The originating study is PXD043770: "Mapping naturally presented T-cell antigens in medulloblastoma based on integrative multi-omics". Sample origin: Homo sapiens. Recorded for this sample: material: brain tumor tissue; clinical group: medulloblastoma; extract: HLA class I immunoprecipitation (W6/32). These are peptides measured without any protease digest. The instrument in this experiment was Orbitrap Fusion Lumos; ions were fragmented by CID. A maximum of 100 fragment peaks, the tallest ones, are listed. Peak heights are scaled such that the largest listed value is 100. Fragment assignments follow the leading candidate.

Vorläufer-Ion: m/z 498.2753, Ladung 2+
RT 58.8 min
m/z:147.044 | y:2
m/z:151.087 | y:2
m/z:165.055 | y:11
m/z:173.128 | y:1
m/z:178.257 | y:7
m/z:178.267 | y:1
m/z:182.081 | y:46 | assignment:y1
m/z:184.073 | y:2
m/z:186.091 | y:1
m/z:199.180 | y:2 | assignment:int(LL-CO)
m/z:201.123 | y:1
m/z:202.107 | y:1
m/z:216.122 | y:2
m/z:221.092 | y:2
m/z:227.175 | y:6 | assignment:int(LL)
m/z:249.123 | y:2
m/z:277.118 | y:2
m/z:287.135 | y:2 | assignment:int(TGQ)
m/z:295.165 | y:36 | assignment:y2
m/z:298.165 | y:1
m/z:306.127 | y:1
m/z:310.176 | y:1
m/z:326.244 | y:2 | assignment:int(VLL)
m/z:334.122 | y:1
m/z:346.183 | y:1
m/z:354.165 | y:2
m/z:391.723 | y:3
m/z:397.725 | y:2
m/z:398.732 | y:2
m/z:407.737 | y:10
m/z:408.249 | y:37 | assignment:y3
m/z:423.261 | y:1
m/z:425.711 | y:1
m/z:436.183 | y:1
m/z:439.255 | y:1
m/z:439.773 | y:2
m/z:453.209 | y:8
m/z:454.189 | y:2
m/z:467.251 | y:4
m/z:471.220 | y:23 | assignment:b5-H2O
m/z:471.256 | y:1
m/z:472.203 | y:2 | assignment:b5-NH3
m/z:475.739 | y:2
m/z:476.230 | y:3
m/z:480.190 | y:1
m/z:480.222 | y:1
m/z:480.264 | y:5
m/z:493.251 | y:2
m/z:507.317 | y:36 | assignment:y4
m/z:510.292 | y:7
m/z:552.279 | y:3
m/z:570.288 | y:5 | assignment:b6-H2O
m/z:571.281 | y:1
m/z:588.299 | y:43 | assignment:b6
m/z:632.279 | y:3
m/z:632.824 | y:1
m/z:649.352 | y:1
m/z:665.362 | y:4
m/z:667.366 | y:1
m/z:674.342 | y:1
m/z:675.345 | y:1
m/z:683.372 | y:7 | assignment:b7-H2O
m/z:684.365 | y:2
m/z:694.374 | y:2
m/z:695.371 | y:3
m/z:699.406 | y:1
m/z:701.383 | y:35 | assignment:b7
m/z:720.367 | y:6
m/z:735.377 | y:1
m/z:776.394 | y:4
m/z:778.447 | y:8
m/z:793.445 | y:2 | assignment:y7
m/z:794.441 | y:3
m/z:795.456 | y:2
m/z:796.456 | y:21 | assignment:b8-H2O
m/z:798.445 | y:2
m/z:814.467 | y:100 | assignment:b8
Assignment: TTTGQVLLY
Estimated confidence: 0.99
Runners-up: -
PTMs: none
Calculated monoisotopic mass: 994.5335 Da
Error: +2.5 ppm
From protein: Nucleolar protein 10 (NOL10, Q9BSC4)
Protein's organism: Homo sapiens
Observed mass: 994.536 Da
Residues whose order the peaks leave open: T3-Q5